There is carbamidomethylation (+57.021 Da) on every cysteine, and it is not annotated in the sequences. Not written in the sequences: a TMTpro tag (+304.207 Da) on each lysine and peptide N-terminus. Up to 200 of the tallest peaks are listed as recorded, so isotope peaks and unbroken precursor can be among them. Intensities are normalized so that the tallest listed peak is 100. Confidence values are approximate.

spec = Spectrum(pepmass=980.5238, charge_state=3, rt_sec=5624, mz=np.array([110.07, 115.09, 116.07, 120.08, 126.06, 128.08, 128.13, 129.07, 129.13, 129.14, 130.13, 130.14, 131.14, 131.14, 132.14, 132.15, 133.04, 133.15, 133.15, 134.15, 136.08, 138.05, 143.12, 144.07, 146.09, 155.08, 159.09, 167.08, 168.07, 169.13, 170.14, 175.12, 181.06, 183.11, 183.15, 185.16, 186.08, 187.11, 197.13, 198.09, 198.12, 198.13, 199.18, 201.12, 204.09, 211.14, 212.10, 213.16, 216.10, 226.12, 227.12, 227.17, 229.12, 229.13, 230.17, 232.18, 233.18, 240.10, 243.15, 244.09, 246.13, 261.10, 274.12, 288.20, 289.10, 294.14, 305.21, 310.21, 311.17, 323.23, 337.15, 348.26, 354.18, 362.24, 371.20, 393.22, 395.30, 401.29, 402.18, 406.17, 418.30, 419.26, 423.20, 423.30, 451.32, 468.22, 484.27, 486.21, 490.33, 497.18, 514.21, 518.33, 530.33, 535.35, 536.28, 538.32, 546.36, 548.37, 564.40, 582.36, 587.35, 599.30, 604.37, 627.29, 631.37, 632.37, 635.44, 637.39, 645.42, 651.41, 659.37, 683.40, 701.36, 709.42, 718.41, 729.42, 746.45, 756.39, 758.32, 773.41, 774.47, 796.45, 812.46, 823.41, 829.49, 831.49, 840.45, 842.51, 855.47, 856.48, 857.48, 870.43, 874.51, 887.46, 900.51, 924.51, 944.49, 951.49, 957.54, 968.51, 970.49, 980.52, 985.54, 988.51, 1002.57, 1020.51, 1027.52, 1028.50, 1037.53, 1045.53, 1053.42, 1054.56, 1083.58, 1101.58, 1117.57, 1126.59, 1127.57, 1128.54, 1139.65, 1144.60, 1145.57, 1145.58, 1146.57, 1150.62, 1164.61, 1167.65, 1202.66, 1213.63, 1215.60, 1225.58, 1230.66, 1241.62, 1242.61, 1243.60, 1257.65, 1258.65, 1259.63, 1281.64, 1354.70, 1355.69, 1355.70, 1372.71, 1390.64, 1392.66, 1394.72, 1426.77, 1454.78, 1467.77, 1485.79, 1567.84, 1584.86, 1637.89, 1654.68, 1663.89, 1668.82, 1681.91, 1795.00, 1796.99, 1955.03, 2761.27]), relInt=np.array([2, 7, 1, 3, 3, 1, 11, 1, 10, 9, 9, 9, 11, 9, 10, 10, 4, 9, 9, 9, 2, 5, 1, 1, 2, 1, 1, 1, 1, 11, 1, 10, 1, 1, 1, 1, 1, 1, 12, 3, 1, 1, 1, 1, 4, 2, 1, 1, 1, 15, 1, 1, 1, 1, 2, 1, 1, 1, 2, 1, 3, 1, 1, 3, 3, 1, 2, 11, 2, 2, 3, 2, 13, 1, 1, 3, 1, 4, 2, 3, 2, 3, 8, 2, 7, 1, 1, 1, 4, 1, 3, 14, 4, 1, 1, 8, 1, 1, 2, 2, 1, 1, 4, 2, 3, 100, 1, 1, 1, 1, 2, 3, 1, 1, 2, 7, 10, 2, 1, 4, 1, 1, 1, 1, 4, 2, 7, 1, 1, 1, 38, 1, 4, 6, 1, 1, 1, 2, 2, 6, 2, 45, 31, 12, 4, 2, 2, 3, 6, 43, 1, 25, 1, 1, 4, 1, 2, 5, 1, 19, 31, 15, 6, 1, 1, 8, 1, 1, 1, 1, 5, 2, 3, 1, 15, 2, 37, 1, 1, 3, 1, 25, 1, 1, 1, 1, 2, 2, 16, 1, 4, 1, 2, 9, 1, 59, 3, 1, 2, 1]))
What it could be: {"GGVNPQQCLPVLLDVGTNNEELLR": "99%"}
Chemical formula: C120[13C]7H212N34[15N]2O41S
Bonds covered: 23 of 23
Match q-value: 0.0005
Measured neutral mass: 2938.550 Da
Specificity: one end was not made by the enzyme
Stretches of unproven order: none
Fragment annotation:
175.12 → y1+
288.20 → y2+
401.29 → y3+
530.33 → y4+
659.37 → y5+
773.41 → y6+
887.46 → y7+
988.51 → y8+
1045.53 → y9+
1144.60 → y10+
1259.63 → y11+
1372.71 → y12+
1485.79 → y13+
1584.86 → y14+
1681.91 → y15+
1795.00 → y16+
1955.03 → y17+
362.24 → b1+
419.26 → b2+
518.33 → b3+
632.37 → b4+
729.42 → b5+
857.48 → b6+
985.54 → b7+
1145.57 → b8+
1454.78 → b11+
756.39 → y6-NH3+
870.43 → y7-NH3+
970.49 → y8-H2O+
1027.52 → y9-H2O+
1028.50 → y9-NH3+
1126.59 → y10-H2O+
1354.70 → y12-H2O+
1467.77 → y13-H2O+
840.45 → b6-NH3+
968.51 → b7-NH3+
1128.54 → b8-NH3+
1241.62 → b9-NH3+
490.33 → a3+
604.37 → a4+
829.49 → a6+
957.54 → a7+
1117.57 → a8+
1426.77 → a11+
980.52 → prec+++
169.13 → int(PV-CO)
183.15 → int(LP-CO)
185.16 → int(VL-CO)
197.13 → int(PV)
198.09 → int(TN-H2O)
198.12 → int(PQ-CO)
199.18 → int(LL-CO)
201.12 → int(LD-CO)
211.14 → int(LP)
212.10 → int(NP)
213.16 → int(VL)
216.10 → int(TN)
226.12 → int(PQ)
227.17 → int(LL)
229.12 → int(LD)
244.09 → int(NE)
246.13 → int(CL-CO)
261.10 → int(QC-CO)
274.12 → int(CL)
289.10 → int(QC)
310.21 → int(LPV)
311.17 → int(VNP)
354.18 → int(PQQ)
402.18 → int(QCL)
423.30 → int(LPVL)
468.22 → int(NPQQ)
514.21 → int(PQQC)
538.32 → int(PVLLD)
627.29 → int(PQQCL)
637.39 → int(PVLLDV)
133.04 → C(cam) immonium
305.21 → whole tag
128.13 → reporter ion
129.13 → reporter ion
129.14 → reporter ion
130.13 → reporter ion
130.14 → reporter ion
131.14 → reporter ion
131.14 → reporter ion
132.14 → reporter ion
132.15 → reporter ion
133.15 → reporter ion
133.15 → reporter ion
134.15 → reporter ion
170.14 → int(PV-CO) isotope
198.13 → int(PV) isotope
227.12 → int(PQ) isotope
1146.57 → b8+ isotope
1355.70 → y12-H2O+ isotope

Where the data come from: The sample material stems from Rattus norvegicus. Sample conditions: material: hippocampus; time: aged (70 weeks old at start); tmt mix: ethanol gavage and water gavage rats; fraction: 1. The digesting enzyme was trypsin. MS used: Q Exactive HF.